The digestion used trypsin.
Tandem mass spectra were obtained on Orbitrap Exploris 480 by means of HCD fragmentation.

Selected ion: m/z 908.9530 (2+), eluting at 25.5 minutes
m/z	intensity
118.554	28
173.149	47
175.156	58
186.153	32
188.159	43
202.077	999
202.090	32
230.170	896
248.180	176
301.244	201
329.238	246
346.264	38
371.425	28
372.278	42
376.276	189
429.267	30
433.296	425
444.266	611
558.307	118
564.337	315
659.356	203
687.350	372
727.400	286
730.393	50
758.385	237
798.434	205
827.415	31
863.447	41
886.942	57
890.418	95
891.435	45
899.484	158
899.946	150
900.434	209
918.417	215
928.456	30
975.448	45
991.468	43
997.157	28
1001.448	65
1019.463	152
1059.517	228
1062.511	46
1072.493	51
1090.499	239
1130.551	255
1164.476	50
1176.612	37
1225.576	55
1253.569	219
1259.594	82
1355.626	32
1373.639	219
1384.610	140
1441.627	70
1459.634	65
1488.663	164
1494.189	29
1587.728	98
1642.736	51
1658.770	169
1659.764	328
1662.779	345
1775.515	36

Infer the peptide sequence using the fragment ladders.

Precursor record: m/z 908.9530 | charge 2+ | neutral mass 1815.891 Da.

The y-ion series, read from the C-terminus, with a start of 19.018 (water plus a proton):
y1 376.276: +357.258 = K(+229.16)
y2 433.296: +57.020 = G
y3 564.337: +131.041 = M
y4 727.400: +163.063 = Y
y5 798.434: +71.034 = A
y6 899.484: +101.050 = T
y7 1059.517: +160.033 = C(+57.02)
y8 1130.551: +71.034 = A
y9 1259.594: +129.043 = E
y10 1373.639: +114.045 = N
y11 1488.663: +115.024 = D
From the last y ion to the intact peptide (MH+): 328.24 = V with the terminal +229.16

b ladder, starting at 1.007 for a proton, read from the N-terminus:
b1 329.238: +328.231 = V with the terminal +229.16
b2 444.266: +115.028 = D
b3 558.307: +114.041 = N
b4 687.350: +129.043 = E
b5 758.385: +71.035 = A
b6 918.417: +160.032 = C(+57.02)
b7 1019.463: +101.046 = T
b8 1090.499: +71.036 = A
b9 1253.569: +163.070 = Y
b10 1384.610: +131.041 = M
b11 1441.627: +57.017 = G
Beyond the last b ion, up to the whole peptide (MH+, less water): 357.26 = K(+229.16)

With a calculated mass of 1815.890 Da, (+229.16)-VDNEAC(+57.02)TAYMGK(+229.16) is the matched peptide.

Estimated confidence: secure, 99%
Labelled peaks: [(230.170, "tag ion"), (301.244, "a1"), (329.238, "b1"), (376.276, "y1"), (433.296, "y2"), (444.266, "b2"), (558.307, "b3"), (564.337, "y3"), (659.356, "a4"), (687.350, "b4"), (727.400, "y4"), (730.393, "a5"), (758.385, "b5"), (798.434, "y5"), (890.418, "a6"), (899.484, "y6"), (899.946, "precursor-H2O²⁺"), (900.434, "precursor-NH3²⁺"), (918.417, "b6"), (991.468, "a7"), (1001.448, "b7-H2O"), (1019.463, "b7"), (1059.517, "y7"), (1062.511, "a8"), (1072.493, "b8-H2O"), (1090.499, "b8"), (1130.551, "y8"), (1225.576, "a9"), (1253.569, "b9"), (1259.594, "y9"), (1355.626, "y10-H2O"), (1373.639, "y10"), (1384.610, "b10"), (1441.627, "b11"), (1488.663, "y11")]